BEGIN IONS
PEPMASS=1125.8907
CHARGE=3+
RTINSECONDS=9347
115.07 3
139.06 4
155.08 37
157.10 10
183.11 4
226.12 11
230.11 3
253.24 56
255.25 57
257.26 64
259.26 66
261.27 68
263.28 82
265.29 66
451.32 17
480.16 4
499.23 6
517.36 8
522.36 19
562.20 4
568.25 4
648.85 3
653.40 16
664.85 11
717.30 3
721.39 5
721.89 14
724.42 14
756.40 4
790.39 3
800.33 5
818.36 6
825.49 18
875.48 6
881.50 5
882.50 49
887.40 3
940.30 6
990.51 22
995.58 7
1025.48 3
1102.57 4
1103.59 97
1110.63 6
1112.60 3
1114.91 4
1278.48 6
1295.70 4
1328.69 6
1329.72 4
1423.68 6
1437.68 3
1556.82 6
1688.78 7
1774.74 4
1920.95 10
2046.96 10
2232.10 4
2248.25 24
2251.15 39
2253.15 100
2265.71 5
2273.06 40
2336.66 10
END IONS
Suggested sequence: [TMTpro]-VLEDNDLPGAIC[Carbamidomethyl]SMTC[Carbamidomethyl]GGADIGTAMAK[TMTpro]
Confidence: confident
Other candidates: -
Modified residues: a TMTpro tag on the N-terminus, carbamidomethylation on C12, carbamidomethylation on C16 and a TMTpro tag on K27 | Elemental formula: C128[13C]14H237N33[15N]4O48S4 | Precursor error: +0.8 ppm | Cleavages seen: 15 of 26 | Precursor neutral mass: 3374.650 Da
Ion assignments: [(451.32, "y1"), (522.36, "y2"), (653.40, "y3"), (724.42, "y4"), (825.49, "y5"), (882.50, "y6"), (995.58, "y7"), (1110.63, "y8"), (1295.70, "y11"), (2273.06, "y20"), (517.36, "b2"), (875.48, "b5"), (990.51, "b6"), (1103.59, "b7"), (1328.69, "b10"), (1920.95, "b15"), (230.11, "internal-GTA"), (480.16, "internal-C[Carbamidomethyl]SMT"), (499.23, "internal-PGAIC[Carbamidomethyl]")]

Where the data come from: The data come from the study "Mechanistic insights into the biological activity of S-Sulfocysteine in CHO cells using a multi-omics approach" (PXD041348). Source species: Cricetulus griseus. Cell pellets lysed in RIPA, reduced/alkylated, on-bead trypsin digestion (KingFisher), TMTpro 16plex labeling, mixed, high-pH reversed-phase fractionation; nanoLC on Aurora C18 column with timsTOF Pro in DDA-PASEF positive mode. Sample conditions: run type: fraction series; strain: CHO-K1 GS; material: cells; extract: tryptic peptides, high pH reversed-phase fraction; fraction: fraction 3. Protease: trypsin. MS used: timsTOF Pro.